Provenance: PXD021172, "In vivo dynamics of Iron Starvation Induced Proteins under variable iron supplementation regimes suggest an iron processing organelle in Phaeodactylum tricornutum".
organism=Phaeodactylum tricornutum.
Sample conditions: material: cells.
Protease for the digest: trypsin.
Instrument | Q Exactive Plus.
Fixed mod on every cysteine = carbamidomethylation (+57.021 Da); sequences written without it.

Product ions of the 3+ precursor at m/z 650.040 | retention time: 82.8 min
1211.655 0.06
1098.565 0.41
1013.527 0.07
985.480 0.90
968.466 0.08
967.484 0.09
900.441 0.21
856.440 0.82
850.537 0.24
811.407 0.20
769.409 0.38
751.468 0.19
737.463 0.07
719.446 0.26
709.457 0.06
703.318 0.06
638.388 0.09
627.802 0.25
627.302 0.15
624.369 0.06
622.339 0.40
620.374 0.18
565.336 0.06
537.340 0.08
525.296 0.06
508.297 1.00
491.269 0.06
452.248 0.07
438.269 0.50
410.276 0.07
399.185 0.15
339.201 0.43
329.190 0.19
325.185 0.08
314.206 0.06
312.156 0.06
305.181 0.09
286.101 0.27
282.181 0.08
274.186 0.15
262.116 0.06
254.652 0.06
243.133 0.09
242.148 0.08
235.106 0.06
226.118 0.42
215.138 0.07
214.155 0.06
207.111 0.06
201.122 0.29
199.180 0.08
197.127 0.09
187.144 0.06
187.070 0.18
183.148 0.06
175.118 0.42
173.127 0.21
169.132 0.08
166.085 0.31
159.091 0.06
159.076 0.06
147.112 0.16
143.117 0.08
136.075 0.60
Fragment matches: 175.118 = y1 +R, 274.186 = y2 +V, 508.297 = y4 +PH, 254.652 = y4(2+), 622.339 = y5 +N, 769.409 = y6 +F, 856.440 = y7 +S, 985.480 = y8 +E, 1098.565 = y9 +I, 1211.655 = y10 +L, 197.127 = b2 +VP, 325.185 = b3 +Q, 438.269 = b4 +L, 537.340 = b5 +V, 624.369 = b6 +S, 850.537 = b8 +LL, 491.269 = y4-NH3, 719.446 = b7-H2O, 169.132 = a2, 410.276 = a4, 173.127 = int. SL-CO, 201.122 = int. SL, 207.111 = int. SF-CO, 214.155 = int. QL-CO, 215.138 = int. IE-CO, 226.118 = int. PQ, 235.106 = int. SF, 242.148 = int. QL, 243.133 = int. IE, 262.116 = int. FN, 314.206 = int. SLL, 339.201 = int. PQL, 638.388 = int. PQLVSL
Matches:
1. VPQLVSLLIESFNPHVR | 0.99
Modified residues: none | Calculated mass: 1947.0942 Da | Matched intensity: 65% | Backbone bonds with an ion: 14 of 16 | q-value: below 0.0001 | Organism: Phaeodactylum tricornutum | Neutral mass: 1947.098 Da | Residues whose order the peaks leave open: V1-P2, P14-H15